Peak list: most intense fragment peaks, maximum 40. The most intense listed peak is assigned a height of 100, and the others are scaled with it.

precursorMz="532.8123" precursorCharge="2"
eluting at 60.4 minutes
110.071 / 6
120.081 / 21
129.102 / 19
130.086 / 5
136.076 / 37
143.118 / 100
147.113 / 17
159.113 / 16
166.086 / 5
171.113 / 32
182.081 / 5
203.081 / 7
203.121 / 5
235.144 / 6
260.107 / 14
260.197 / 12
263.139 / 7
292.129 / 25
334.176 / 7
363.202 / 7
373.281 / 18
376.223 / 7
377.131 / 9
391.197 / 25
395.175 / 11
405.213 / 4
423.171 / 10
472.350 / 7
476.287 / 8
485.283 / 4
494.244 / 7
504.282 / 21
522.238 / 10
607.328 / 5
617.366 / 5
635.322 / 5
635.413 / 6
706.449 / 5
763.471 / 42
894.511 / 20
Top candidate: AVMGAYVLLK
Certainty: 0.99
Modifications: none
Precursor error: +0.1 ppm
Explained intensity: 72%
Protein match: Signal peptidase complex catalytic subunit SEC11C (SEC11C, Q9BY50)
Protein positions: 180-189
Species: Homo sapiens
Precursor neutral mass: 1063.610 Da
Order not fixed by the main ion series: A1-V2
Fragment assignments: 129.102: y1-H2O, 130.086: y1-NH3, 136.076: immonium Y, 143.118: a2, 147.113: y1, 171.113: b2, 235.144: int YV-CO, 260.107: int MGA, 260.197: y2, 263.139: int YV, 292.129: int GAY, 334.176: int AYV, 373.281: y3, 376.223: int YVL, 391.197: int GAYV, 423.171: int MGAY, 472.350: y4, 635.413: y5, 706.449: y6, 763.471: y7, 894.511: y8

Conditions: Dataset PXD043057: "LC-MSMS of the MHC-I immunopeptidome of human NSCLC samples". The sample originates from Homo sapiens. The peptides under study were measured in the absence of a protease digestion step. Instrument: orbitrap.